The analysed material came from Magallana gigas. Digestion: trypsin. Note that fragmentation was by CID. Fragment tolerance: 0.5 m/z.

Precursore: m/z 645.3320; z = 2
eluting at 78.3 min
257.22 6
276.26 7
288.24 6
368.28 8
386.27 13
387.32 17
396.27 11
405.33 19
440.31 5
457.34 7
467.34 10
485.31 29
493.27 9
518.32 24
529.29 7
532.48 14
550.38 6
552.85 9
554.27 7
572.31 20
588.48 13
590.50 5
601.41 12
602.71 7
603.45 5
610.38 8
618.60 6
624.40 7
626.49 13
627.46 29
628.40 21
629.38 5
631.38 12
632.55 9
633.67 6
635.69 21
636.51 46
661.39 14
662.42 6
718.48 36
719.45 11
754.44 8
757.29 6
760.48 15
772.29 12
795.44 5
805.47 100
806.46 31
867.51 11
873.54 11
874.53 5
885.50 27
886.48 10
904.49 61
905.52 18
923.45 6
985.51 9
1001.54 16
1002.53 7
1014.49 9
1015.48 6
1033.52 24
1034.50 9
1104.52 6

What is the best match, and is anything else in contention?
1. GGAAEVSSILEEK (99%)

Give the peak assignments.
y2 276.26
y3 405.33
y4 518.32
y5 631.38
y6 718.48
y7 805.47
y8 904.49
y9 1033.52
y10 1104.52
y10 2+ 552.85
y11 2+ 588.48
b4 257.22
b5 386.27
b6 485.31
b7 572.31
b9 772.29
b10 885.50
b11 1014.49
b5-H2O 368.28
b6-H2O 467.34
b7-H2O 554.27
b9-H2O 754.44
b10-H2O 867.51
a6 457.34
parent-H2O 2+ 636.51
y6 isotope 719.45
y7 isotope 806.46
y8 isotope 905.52
y9 isotope 1034.50

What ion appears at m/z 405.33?
mz=405.33; ion=y3; description=the last 3 residues (EEK), charge 1+

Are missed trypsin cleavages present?
No missed sites.

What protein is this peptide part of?
ATP synthase subunit alpha (CGI_10024501, K1R6Z7), residues 46 to 58 (other genes whose proteins hold it: 1).